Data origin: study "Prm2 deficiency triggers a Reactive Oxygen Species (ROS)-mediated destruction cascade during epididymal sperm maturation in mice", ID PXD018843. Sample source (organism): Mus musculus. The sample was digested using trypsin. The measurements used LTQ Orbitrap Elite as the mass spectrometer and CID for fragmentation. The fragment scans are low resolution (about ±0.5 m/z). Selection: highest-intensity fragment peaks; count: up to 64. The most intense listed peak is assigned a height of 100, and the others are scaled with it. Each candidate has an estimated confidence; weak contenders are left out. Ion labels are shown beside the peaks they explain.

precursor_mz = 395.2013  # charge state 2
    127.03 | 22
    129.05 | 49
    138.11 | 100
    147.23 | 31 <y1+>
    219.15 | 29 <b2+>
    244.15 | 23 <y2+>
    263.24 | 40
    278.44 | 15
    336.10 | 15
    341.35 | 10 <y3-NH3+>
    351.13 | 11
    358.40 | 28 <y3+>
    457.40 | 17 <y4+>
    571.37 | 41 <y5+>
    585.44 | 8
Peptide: AM[Oxidation]NVNPK (high)
Modified residues: oxidation on M2 | Elemental formula: C32H56N10O11S | Intensity explained: 41% | From protein: Mitochondria-eating protein (Spata18, Q0P557) | Protein positions: 397-403 | Species: Mus musculus | Measured neutral mass: 788.388 Da | Order not fixed by the main ion series: A1-M2